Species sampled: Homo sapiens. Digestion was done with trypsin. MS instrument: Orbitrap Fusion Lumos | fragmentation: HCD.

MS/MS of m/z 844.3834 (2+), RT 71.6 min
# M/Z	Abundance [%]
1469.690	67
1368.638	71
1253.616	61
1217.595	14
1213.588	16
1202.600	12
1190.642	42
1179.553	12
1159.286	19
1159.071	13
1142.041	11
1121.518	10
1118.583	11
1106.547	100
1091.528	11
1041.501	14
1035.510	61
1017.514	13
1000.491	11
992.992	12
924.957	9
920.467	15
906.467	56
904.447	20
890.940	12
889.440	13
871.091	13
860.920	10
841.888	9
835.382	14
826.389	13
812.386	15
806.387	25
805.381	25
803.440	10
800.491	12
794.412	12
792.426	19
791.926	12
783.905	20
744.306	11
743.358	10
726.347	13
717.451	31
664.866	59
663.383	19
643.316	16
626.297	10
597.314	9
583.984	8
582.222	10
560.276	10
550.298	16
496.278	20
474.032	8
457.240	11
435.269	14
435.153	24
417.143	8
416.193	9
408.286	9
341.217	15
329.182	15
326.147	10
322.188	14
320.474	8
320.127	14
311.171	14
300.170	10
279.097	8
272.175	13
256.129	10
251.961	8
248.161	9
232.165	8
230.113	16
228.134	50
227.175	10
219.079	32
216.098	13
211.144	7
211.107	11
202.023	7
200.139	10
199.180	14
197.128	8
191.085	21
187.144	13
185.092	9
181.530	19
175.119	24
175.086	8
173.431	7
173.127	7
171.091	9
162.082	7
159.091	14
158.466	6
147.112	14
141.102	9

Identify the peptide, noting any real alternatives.
1. M[+15.9949]ATDFAENELDLFR	99%

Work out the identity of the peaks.
175.119 y1+, 191.085 a2+, 219.079 b2+, 256.129 b3-CH4SO+, 320.127 b3+, 322.188 y2+, 417.143 b4-H2O+, 435.153 b4+, 435.269 y3+, 550.298 y4+, 582.222 b5+, 663.383 y5+, 726.347 y12-H2O++, 792.426 y6+, 812.386 parent-CH4SO++, 835.382 parent-H2O++, 889.440 y7-NH3+, 906.467 y7+, 1035.510 y8+, 1106.547 y9+, 1253.616 y10+, 1368.638 y11+, 1469.690 y12+